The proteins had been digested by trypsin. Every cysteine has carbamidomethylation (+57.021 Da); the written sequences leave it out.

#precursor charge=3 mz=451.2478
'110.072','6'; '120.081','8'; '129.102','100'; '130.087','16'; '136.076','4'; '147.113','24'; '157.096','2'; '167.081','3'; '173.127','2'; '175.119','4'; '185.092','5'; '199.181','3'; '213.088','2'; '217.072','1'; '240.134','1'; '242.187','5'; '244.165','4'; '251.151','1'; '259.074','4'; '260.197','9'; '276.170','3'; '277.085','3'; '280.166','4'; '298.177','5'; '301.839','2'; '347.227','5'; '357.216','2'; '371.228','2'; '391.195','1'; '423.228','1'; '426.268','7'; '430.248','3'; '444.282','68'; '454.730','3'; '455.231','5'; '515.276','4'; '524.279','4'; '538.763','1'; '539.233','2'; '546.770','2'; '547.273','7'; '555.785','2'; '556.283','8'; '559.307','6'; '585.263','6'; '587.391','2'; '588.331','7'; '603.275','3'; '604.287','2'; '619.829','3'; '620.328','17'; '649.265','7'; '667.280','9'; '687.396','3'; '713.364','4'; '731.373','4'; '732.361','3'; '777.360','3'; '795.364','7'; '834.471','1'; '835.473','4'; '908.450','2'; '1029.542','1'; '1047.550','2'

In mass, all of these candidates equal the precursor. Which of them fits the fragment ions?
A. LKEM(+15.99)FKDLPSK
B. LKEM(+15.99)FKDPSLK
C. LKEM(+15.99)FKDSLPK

The peptide is LKEM(+15.99)FKDPSLK (B). Matches (b and y ions) = 11 for A, 14 for B and 12 for C.

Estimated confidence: 99%
Peaks accounted for: 129.102 = y1-H2O | 444.282 = y4 | 147.113 = y1 | 130.087 = y1-NH3 | 260.197 = y2 | 120.081 = Imm-F | 547.273 = y9-NH3^2 | 426.268 = y4-H2O | 559.307 = y5 | 347.227 = y3 | 242.187 = b2 | 298.177 = PSL internal | 280.166 = PSL-H2O internal | 454.730 = b7^2 | 619.829 = y10^2 | 687.396 = y6 | 546.770 = b9^2 | 908.450 = b7 | 371.228 = b3 | 555.785 = y9^2 | 834.471 = y7 | 391.195 = FKD internal